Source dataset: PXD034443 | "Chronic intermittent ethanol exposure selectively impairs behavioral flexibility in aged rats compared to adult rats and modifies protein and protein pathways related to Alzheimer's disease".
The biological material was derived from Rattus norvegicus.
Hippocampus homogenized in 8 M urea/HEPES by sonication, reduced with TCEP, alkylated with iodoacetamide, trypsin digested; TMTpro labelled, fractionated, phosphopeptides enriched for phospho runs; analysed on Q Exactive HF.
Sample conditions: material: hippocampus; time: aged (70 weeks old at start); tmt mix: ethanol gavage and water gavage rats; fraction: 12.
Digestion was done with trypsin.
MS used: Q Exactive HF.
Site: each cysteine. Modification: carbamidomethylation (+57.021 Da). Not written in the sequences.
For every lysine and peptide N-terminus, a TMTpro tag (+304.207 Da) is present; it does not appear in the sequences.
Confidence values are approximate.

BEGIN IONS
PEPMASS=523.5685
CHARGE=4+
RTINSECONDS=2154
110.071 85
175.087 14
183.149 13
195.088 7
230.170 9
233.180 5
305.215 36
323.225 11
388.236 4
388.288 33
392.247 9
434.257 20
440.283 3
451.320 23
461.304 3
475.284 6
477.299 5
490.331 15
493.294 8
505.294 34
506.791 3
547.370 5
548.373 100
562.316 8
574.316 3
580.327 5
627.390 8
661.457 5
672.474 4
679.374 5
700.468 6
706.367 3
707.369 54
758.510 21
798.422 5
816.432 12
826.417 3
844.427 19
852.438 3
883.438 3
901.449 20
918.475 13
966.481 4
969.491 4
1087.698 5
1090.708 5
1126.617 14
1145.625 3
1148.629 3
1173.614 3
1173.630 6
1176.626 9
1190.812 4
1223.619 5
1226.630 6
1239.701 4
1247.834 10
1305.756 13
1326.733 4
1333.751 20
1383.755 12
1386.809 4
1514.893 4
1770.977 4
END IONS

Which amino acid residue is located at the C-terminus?
K, lysine.

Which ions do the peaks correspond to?
immonium H 110.071
int HG 195.088
whole tag 305.215
b(1) 434.257
y(1) 451.320
a(2) 477.299
int GK 490.331
b(2) 505.294
y(2) 548.373
int HGK 627.390
y(3) 661.457
a(3) 679.374
int GKPL 700.468
b(3) 707.369
y(4) 758.510
a(4) 816.432
b(4)-H2O 826.417
b(4) 844.427
b(5)-H2O 883.438
b(5) 901.449
y(5) 1190.812
y(6) 1247.834
a(6) 1305.756
b(6) 1333.751

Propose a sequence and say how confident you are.
EAW[Oxidation]HGKPLPK
Confidence: high
Other possibilities: -

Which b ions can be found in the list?
b1, b2, b3, b4, b5 and b6.